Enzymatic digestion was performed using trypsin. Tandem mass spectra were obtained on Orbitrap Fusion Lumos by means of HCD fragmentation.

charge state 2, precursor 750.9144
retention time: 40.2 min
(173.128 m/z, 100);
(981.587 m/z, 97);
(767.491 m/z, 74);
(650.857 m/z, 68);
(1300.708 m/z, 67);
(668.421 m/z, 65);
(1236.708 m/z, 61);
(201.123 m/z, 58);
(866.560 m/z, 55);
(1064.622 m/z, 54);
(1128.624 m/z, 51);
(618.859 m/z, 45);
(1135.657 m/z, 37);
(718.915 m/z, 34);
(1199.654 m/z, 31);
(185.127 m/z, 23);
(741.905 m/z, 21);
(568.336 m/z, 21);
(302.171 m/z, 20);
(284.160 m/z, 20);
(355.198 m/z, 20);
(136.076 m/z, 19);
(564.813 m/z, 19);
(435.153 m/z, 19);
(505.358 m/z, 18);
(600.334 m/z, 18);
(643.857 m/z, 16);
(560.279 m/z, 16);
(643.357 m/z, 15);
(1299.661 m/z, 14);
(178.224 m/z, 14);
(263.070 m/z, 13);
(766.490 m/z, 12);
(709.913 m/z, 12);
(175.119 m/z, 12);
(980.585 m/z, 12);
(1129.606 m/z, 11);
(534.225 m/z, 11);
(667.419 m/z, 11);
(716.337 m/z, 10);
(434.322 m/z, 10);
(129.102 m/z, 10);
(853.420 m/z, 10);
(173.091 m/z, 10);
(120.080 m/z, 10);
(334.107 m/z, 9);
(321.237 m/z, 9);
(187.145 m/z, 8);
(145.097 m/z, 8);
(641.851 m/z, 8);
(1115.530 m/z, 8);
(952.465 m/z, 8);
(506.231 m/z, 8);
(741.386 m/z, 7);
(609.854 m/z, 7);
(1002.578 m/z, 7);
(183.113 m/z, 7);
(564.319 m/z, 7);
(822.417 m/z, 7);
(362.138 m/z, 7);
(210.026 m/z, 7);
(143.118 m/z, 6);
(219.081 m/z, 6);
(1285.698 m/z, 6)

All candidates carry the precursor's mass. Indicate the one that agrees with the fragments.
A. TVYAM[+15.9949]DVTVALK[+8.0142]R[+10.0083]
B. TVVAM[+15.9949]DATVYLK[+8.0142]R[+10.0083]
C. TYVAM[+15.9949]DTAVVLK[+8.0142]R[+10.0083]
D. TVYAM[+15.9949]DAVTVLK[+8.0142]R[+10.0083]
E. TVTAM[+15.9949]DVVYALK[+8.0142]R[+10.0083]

Best fit: E

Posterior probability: 0.99
Ions assigned:
136.076 → imm Y
145.097 → int TA-CO
173.091 → int TA
173.128 → a2
183.113 → b2-H2O
185.127 → y1
201.123 → b2
219.081 → int AM[+15.9949]
263.070 → int M[+15.9949]D
284.160 → b3-H2O
302.171 → b3
321.237 → y2
334.107 → int AM[+15.9949]D
355.198 → b4-H2O
362.138 → int M[+15.9949]DV
434.322 → y3
435.153 → int TAM[+15.9949]D
505.358 → y4
564.813 → y9^2+
568.336 → y10-CH4SO^2+
600.334 → y10^2+
618.859 → y11-CH4SO^2+
641.851 → y11-H2O^2+
650.857 → y11^2+
668.421 → y5
718.915 → p-CH4SO^2+
741.905 → p-H2O^2+
767.491 → y6
866.560 → y7
981.587 → y8
1064.622 → y9-CH4SO
1128.624 → y9
1135.657 → y10-CH4SO
1199.654 → y10
1236.708 → y11-CH4SO
1300.708 → y11